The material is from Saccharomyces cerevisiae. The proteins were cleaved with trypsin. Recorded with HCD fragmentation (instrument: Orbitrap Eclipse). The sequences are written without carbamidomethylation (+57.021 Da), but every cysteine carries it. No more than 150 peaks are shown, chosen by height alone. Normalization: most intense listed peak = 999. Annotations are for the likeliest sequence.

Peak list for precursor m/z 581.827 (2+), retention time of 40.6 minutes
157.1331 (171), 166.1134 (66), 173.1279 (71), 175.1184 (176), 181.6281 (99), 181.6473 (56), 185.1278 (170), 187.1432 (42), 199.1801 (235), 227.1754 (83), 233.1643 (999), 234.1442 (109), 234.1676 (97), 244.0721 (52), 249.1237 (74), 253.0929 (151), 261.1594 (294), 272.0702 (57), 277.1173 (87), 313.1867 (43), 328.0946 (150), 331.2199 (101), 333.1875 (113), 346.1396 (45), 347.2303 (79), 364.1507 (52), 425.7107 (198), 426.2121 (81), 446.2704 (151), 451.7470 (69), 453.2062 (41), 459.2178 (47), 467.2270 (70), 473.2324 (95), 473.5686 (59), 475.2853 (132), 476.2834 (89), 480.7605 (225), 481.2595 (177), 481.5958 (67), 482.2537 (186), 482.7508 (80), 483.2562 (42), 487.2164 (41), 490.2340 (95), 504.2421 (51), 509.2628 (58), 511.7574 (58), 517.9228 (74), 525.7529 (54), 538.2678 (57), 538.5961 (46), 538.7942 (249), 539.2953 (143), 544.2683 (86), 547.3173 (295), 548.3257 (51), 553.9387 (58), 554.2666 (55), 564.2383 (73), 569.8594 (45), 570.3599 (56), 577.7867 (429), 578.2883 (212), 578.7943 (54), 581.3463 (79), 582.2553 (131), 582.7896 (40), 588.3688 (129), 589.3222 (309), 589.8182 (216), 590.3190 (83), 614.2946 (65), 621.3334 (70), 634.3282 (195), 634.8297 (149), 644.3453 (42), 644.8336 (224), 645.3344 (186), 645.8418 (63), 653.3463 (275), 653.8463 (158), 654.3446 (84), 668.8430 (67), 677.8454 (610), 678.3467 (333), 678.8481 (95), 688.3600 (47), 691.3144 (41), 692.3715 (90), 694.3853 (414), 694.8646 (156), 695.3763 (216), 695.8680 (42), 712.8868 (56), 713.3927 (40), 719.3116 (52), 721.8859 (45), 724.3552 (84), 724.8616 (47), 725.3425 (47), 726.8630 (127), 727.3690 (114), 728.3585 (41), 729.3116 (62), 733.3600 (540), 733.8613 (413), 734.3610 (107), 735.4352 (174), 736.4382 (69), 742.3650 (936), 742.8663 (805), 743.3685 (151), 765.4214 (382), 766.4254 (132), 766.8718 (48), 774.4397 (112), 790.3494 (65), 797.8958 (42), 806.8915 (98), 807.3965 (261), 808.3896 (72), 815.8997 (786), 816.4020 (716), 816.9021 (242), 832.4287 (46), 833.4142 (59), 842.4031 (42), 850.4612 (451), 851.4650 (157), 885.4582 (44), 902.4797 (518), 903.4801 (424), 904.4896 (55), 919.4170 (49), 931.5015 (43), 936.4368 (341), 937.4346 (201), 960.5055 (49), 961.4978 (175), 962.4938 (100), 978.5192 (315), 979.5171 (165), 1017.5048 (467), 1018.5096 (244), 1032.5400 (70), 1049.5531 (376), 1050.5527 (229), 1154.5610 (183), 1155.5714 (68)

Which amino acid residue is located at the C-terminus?
Lysine, written K.

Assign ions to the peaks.
234.1442 -> y(2) | 347.2303 -> y(3) | 475.2853 -> y(4) | 588.3688 -> y(5) | 735.4352 -> y(6) | 850.4612 -> y(7) | 978.5192 -> y(8) | 1049.5531 -> y(9) | 185.1278 -> b(2) | 313.1867 -> b(3) | 688.3600 -> b(6) | 570.3599 -> y(5)-H2O | 960.5055 -> y(8)-H2O | 961.4978 -> y(8)-NH3 | 480.7605 -> y(8)-H2O^2+ | 1032.5400 -> y(9)-NH3 | 157.1331 -> a(2) | 481.2595 -> y(8)-H2O^2+ isotope | 736.4382 -> y(6) isotope | 851.4650 -> y(7) isotope | 962.4938 -> y(8)-NH3 isotope | 979.5171 -> y(8) isotope | 1050.5527 -> y(9) isotope

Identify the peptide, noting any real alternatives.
{"IAQDFLQLSK": "99%"}

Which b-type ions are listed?
b2, b3 and b6.

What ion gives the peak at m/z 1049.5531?
Peak at m/z 1049.5531, assigned y(9): the last 9 residues (AQDFLQLSK), charge 1+.